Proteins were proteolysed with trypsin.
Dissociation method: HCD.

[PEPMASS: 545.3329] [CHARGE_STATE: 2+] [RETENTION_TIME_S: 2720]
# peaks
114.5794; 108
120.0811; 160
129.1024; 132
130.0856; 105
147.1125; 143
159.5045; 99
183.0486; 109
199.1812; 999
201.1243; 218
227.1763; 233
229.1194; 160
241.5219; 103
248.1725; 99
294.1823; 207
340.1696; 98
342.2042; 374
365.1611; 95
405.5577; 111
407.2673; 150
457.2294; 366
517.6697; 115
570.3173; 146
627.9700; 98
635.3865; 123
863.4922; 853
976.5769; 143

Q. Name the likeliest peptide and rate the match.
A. IIDIIDIFK
Confidence: near certain

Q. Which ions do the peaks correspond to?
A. y1 (147.1125), y2 (294.1823), y3 (407.2673), y7 (863.4922), y8 (976.5769), b2 (227.1763), b3 (342.2042), y1-H2O (129.1024), y1-NH3 (130.0856), a2 (199.1812), int(ID-CO) (201.1243), int(ID) (229.1194), int(DIID) (457.2294), immonium F (120.0811)